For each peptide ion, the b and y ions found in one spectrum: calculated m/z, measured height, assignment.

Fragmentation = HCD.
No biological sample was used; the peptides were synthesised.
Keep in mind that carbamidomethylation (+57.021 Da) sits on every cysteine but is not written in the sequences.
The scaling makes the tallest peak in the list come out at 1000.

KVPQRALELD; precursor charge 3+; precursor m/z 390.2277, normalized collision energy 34
134.045; 1000 y1 | 228.171; 135 b2 | 247.129; 68 y2 | 305.195; 14 b5++ | 340.714; 54 b6++ | 397.256; 81 b7++
461.777; 135 b8++ | 471.256; 27 y8++ | 922.547; 68 b8

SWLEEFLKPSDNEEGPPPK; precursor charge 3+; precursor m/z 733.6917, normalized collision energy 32
147.113; 80 y1 | 244.166; 80 y2 | 274.119; 1000 b2 | 341.218; 190 y3 | 387.203; 100 b3 | 438.271; 210 y4
495.293; 210 y5 | 516.245; 30 b4 | 583.770; 90 y11++ | 624.335; 90 y6 | 647.817; 180 y12++ | 704.359; 50 y13++
753.378; 20 y7 | 777.894; 30 y14++ | 842.415; 70 y15++ | 867.421; 90 y8 | 906.936; 110 y16++ | 963.478; 190 y17++
982.448; 50 y9 | 1069.480; 90 y10 | 1166.532; 930 y11 | 1294.627; 100 y12 | 1407.711; 20 y13

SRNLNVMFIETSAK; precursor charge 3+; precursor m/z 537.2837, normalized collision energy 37
147.113; 270 y1 | 218.150; 150 y2 | 244.140; 50 b2 | 293.159; 110 b5++ | 305.182; 220 y3 | 342.693; 80 b6++
358.183; 140 b3 | 406.230; 350 y4 | 471.267; 160 b4 | 513.270; 10 y9++ | 535.272; 390 y5 | 585.310; 1000 b5
648.356; 340 y6 | 684.379; 650 b6 | 732.369; 20 b13++ | 795.425; 470 y7 | 815.419; 200 b7 | 926.465; 120 y8
962.488; 80 b8 | 1025.534; 10 y9

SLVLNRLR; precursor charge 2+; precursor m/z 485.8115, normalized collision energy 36
175.119; 600 y1 | 201.123; 1000 b2 | 279.677; 20 y4++ | 288.203; 140 y2 | 300.192; 260 b3 | 336.219; 110 y5++
342.214; 20 b6++ | 385.753; 290 y6++ | 413.276; 20 b4 | 442.295; 150 y7++ | 444.304; 40 y3 | 558.347; 120 y4
671.431; 250 y5 | 683.420; 240 b6 | 770.500; 180 y6 | 796.504; 60 b7

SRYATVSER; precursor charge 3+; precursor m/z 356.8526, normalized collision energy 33
175.119; 510 y1 | 196.100; 10 y3++ | 244.140; 230 b2 | 290.148; 20 b5++ | 304.162; 130 y2 | 391.194; 1000 y3
407.204; 190 b3 | 478.241; 270 b4 | 490.262; 280 y4 | 491.259; 70 y8++ | 579.289; 240 b5 | 591.310; 50 y5

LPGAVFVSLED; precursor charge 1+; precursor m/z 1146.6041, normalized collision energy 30
211.144; 90 b2 | 263.087; 120 y2 | 268.166; 120 b3 | 339.203; 580 b4 | 376.171; 50 y3 | 438.271; 990 b5
463.203; 80 y4 | 585.340; 1000 b6 | 684.408; 620 b7 | 709.340; 80 y6 | 771.440; 340 b8 | 884.524; 140 b9
1013.567; 130 b10 | 1033.520; 130 y10

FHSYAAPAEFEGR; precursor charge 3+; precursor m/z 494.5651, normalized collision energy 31
175.119; 170 y1 | 232.140; 430 y2 | 254.629; 80 y4++ | 285.135; 340 b2 | 339.156; 40 b6++ | 361.183; 310 y3
372.167; 130 b3 | 387.682; 120 b7++ | 403.196; 920 y7++ | 423.201; 20 b8++ | 438.714; 10 y8++ | 508.251; 850 y4
535.230; 70 b4 | 561.256; 40 b10++ | 606.267; 440 b5 | 637.294; 910 y5 | 677.304; 1000 b6 | 708.331; 830 y6
774.357; 10 b7 | 805.384; 360 y7 | 845.394; 80 b8 | 974.437; 40 b9

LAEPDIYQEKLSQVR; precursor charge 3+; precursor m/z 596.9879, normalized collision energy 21
185.128; 330 b2 | 314.171; 200 b3 | 489.278; 20 y4 | 494.283; 30 y8++ | 575.814; 140 y9++ | 632.356; 40 y10++
689.870; 40 y11++ | 738.396; 1000 y12++ | 802.918; 340 y13++ | 838.436; 170 y14++

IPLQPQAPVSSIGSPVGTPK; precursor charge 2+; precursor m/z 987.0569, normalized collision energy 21
211.144; 80 b2 | 244.166; 230 y2 | 324.228; 50 b3 | 345.213; 20 y3 | 402.235; 70 y4 | 452.287; 1000 b4
549.340; 30 b5 | 598.356; 110 y6 | 648.862; 10 y14++ | 677.398; 100 b6 | 685.388; 30 y7 | 742.409; 100 y8
748.435; 350 b7 | 761.417; 520 y16++ | 825.446; 160 y17++ | 855.493; 20 y9 | 881.989; 60 y18++ | 930.515; 260 y19++
942.525; 20 y10 | 944.556; 40 b9 | 1029.557; 60 y11 | 1031.588; 20 b10 | 1118.620; 20 b11 | 1225.679; 350 y13
1231.704; 30 b12 | 1296.716; 60 y14 | 1375.758; 50 b14 | 1424.774; 20 y15 | 1521.827; 610 y16 | 1571.879; 30 b16
1649.886; 10 y17 | 1729.948; 50 b18 | 1762.970; 20 y18

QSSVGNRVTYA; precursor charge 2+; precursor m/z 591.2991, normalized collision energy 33
216.098; 270 b2 | 253.118; 460 y2 | 303.130; 90 b3 | 354.166; 50 y3 | 414.720; 30 b8++ | 465.244; 30 b9++
546.775; 100 b10++ | 609.336; 70 y5 | 723.378; 110 y6 | 729.364; 50 b7 | 780.400; 1000 y7 | 828.432; 60 b8
879.468; 240 y8 | 929.480; 110 b9 | 966.500; 640 y9 | 1053.532; 240 y10

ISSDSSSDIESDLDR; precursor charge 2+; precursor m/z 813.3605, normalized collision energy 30
175.119; 230 y1 | 201.123; 430 b2 | 288.155; 40 b3 | 290.146; 100 y2 | 403.182; 180 b4 | 403.230; 230 y3
490.214; 110 b5 | 518.257; 150 y4 | 568.757; 10 y10++ | 577.246; 40 b6 | 605.289; 610 y5 | 612.273; 40 y11++
664.278; 10 b7 | 669.786; 10 y12++ | 713.302; 90 y13++ | 734.332; 1000 y6 | 756.818; 80 y14++ | 779.305; 160 b8
847.416; 630 y7 | 892.389; 50 b9 | 962.443; 590 y8 | 1021.432; 20 b10 | 1049.475; 930 y9 | 1136.507; 810 y10
1223.539; 590 y11 | 1338.566; 310 y12 | 1425.598; 500 y13 | 1512.630; 320 y14

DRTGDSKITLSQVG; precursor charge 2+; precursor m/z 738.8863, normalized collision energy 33
175.108; 271 y2 | 272.135; 185 b2 | 303.166; 161 y3 | 390.198; 123 y4 | 437.225; 148 b8++ | 487.749; 271 b9++
544.291; 284 b10++ | 545.231; 1000 b5 | 587.807; 370 b11++ | 632.263; 259 b6 | 651.836; 778 b12++ | 681.373; 210 y13++
701.370; 383 b13++ | 760.358; 457 b7 | 873.442; 617 b8 | 932.541; 99 y9 | 974.490; 259 b9 | 1087.574; 395 b10
1174.606; 123 b11

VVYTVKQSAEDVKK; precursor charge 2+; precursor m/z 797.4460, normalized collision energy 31
147.113; 200 y1 | 199.144; 630 b2 | 275.208; 530 y2 | 362.207; 200 b3 | 374.276; 390 y3 | 463.255; 390 b4
489.303; 160 y4 | 516.788; 100 y9++ | 562.324; 100 b5 | 566.322; 50 y10++ | 610.812; 70 b11++ | 616.846; 290 y11++
618.346; 40 y5 | 689.383; 260 y6 | 698.378; 1000 y12++ | 747.912; 150 y13++ | 776.415; 340 y7 | 818.477; 170 b7
904.473; 480 y8 | 1032.568; 720 y9 | 1105.589; 70 b10 | 1131.637; 260 y10 | 1220.616; 280 b11 | 1232.684; 270 y11
1319.684; 140 b12 | 1395.748; 270 y12 | 1447.779; 40 b13